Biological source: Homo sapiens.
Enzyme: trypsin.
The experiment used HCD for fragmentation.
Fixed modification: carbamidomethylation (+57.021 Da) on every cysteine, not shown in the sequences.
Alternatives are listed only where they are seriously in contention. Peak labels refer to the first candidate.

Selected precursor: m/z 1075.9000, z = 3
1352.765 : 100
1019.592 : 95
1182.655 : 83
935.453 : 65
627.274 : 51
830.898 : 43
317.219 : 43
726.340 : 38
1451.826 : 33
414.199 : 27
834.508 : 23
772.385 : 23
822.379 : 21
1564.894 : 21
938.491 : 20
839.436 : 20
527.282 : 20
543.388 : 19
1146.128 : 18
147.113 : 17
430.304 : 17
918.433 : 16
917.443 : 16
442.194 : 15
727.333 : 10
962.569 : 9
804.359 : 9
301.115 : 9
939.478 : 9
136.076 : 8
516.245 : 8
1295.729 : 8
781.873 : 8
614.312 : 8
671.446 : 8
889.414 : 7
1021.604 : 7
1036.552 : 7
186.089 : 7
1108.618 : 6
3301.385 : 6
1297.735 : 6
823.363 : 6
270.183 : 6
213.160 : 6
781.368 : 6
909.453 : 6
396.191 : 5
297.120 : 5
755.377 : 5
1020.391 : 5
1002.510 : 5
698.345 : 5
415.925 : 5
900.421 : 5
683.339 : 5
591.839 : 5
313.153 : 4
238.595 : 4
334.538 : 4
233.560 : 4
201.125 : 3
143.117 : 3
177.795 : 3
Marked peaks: {"147.113": "y1 +K", "317.219": "y3 +GI", "430.304": "y4 +L", "543.388": "y5 +L", "671.446": "y6 +Q", "834.508": "y7 +Y", "962.569": "y8 +Q", "1019.592": "y9 +G", "1182.655": "y10 +Y", "1295.729": "y11 +I", "1352.765": "y12 +G", "1451.826": "y13 +V", "414.199": "b4", "527.282": "b5 +I", "614.312": "b6 +S", "772.385": "b8 +SA", "935.453": "b9 +Y", "396.191": "b4-H2O", "683.339": "b7-H2O", "917.443": "b9-H2O", "201.125": "a2", "186.089": "internal GQ", "213.160": "internal VL", "270.183": "internal LVG", "301.115": "internal DGQ", "313.153": "internal PSQ", "442.194": "internal PSQE", "627.274": "internal PSQEGQ", "136.076": "imm(Y)"}
Peptide candidates:
  LDGQISSAYPSQEGQVLVGIYGQYQLLGIK selected as M+1 [90%]
Elemental formula: C146H230N36O46
Calculated mass: 3223.6765 Da
From protein: Pancreatic adenocarcinoma up-regulated factor (ZG16B, Q96DA0)
Order taken from the database: L1-Q4, S7-A8, P10-L17, G28-I29